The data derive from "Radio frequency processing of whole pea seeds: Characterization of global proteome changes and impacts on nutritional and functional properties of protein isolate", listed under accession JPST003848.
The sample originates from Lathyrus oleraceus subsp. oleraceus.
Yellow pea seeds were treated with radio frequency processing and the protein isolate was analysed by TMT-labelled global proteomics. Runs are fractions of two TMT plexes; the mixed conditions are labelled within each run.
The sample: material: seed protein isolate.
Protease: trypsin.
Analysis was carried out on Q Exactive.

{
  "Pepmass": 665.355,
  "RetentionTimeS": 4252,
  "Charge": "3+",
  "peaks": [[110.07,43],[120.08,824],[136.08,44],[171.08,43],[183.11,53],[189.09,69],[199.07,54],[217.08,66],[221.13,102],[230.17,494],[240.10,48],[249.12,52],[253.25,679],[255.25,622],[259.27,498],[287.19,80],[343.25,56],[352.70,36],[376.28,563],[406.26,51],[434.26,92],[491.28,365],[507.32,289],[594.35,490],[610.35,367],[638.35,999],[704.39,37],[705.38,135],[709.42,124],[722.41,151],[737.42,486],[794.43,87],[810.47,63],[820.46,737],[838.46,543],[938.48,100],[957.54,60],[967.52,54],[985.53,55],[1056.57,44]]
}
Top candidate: [+229.1629]-GFGFVTFASEQSMK[+229.1629]
Probability correct: 99%
Chemical formula: C86[13C]8H142N18[15N]2O25S
Bond coverage: 12 of 13
Protein: RRM domain-containing protein (KIW84_050180, A0A9D5AC37)
Position in protein: 47-60
Organism: Pisum sativum
Order taken from the database: S9-E10
Ion assignments: y1 (376.28) | y2 (507.32) | y3 (594.35) | y4 (722.41) | y6 (938.48) | b1 (287.19) | b2 (434.26) | b3 (491.28) | b4 (638.35) | b5 (737.42) | b6 (838.46) | b7 (985.53) | b8 (1056.57) | y4-H2O (704.39) | y4-NH3 (705.38) | y4-H2O++ (352.70) | b6-H2O (820.46) | b7-H2O (967.52) | a2 (406.26) | a4 (610.35) | a5 (709.42) | a6 (810.47) | a7 (957.54) | internal-SE-CO (189.09) | internal-SE-H2O (199.07) | internal-SE (217.08) | internal-TF-CO (221.13) | internal-TF (249.12) | immonium F (120.08) | cleaved tag (230.17)